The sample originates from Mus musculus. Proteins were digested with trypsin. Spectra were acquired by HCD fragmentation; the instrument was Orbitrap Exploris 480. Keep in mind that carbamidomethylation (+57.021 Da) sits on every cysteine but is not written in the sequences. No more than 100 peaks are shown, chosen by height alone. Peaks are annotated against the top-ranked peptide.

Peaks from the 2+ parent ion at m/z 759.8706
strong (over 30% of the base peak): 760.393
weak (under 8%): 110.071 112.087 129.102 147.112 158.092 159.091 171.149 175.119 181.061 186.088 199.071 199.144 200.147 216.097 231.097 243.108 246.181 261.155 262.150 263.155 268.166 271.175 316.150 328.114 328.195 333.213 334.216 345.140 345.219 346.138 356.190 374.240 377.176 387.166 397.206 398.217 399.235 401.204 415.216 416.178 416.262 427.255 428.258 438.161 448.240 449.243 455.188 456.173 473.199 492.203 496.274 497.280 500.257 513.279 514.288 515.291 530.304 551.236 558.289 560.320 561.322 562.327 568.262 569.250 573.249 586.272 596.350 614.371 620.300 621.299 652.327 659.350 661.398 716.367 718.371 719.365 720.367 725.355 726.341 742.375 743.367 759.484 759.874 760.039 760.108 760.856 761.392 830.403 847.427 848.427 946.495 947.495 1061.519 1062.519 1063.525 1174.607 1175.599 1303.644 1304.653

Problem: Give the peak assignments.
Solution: 175.119 y1, 262.150 y2, 377.176 y3, 492.203 y4, 620.300 y5, 719.365 y6, 847.427 y7, 946.495 y8, 1061.519 y9, 1174.607 y10, 1303.644 y11, 652.327 y11^2, 216.097 b2, 345.140 b3, 573.249 b5, 158.092 y1-NH3, 830.403 y7-NH3, 415.216 y7-H2O^2, 199.071 b2-NH3, 328.114 b3-NH3, 759.874 prec^2, 112.087 immonium R-NH3, 263.155 y2 M+1, 621.299 y5 M+1, 720.367 y6 M+1, 848.427 y7 M+1, 947.495 y8 M+1, 1062.519 y9 M+1, 1063.525 y9 M+2, 1304.653 y11 M+1

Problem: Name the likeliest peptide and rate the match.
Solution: SQELDVQVKDDSR
Confidence: 99%

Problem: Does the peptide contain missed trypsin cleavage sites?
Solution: After K9; 1 in total.